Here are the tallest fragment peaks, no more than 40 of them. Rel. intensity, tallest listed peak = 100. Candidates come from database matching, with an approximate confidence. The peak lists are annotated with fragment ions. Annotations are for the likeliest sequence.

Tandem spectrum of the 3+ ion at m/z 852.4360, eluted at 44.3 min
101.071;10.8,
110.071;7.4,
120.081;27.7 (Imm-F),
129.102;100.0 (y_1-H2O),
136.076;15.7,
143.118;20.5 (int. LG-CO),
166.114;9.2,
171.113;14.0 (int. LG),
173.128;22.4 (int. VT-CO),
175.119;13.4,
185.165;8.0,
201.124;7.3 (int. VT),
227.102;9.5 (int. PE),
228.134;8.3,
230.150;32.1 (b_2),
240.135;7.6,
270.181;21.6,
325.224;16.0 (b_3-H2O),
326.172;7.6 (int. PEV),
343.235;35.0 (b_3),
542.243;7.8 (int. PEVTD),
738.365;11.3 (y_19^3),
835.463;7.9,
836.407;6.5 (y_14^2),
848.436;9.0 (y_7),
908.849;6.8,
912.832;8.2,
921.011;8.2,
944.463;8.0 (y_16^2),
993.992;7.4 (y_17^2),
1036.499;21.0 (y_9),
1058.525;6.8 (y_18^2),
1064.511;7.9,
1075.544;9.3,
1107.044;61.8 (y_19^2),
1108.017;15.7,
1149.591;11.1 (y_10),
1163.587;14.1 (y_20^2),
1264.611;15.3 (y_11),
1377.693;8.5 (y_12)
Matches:
#1 TKLPEVTDFFIDLGMSKEEVEK (99%)
Error: -0.6 ppm
Share of listed intensity explained: 74%
Bonds covered: 11 of 21
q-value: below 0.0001
Source protein: Peptidase M42 family protein (Amuc_0867, B2UQG5)
Measured neutral mass: 2554.286 Da
Residues the ladder does not order: T1-K2, T7-D8, G14-M15, S16-K22

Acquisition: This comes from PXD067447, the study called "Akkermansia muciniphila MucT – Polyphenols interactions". The sample derives from Akkermansia muciniphila ATCC BAA-835. Sample conditions: strain: MucT (ATCC BAA-835); material: cells; medium: basal medium; treatment: vehicle control; time: 21 h. The digestion used trypsin. Instrument: Orbitrap Exploris 480, HCD.